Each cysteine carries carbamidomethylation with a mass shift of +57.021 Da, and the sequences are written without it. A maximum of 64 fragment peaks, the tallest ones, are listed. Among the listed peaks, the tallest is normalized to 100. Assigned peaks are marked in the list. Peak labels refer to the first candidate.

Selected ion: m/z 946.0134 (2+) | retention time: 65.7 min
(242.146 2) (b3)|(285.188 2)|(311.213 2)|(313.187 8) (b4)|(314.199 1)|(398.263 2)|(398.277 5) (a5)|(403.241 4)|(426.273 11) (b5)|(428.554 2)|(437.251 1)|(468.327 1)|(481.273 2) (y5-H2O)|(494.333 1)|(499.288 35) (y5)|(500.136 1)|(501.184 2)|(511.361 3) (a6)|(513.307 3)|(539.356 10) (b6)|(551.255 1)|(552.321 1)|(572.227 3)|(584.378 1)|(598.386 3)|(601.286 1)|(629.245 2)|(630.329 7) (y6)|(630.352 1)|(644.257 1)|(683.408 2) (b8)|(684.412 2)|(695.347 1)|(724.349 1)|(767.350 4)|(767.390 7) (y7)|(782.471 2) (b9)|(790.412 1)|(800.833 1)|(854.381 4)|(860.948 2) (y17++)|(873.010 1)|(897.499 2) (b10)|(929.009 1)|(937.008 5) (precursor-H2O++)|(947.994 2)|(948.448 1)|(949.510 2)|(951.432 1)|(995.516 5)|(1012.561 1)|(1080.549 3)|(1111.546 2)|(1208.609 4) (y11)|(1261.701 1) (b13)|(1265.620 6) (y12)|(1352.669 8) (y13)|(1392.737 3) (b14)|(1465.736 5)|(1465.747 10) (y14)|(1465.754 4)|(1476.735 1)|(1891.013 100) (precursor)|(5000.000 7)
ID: LGAAILSGVDNIHMPPGTK
Estimated probability: 99%
Chemical formula: C83H139N23O25S; Share of listed intensity explained: 72%; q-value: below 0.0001

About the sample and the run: Organism(s): Adineta vaga. The sample: material: whole animal soluble protein extract. The sample was digested using trypsin. Which instrument? timsTOF Pro.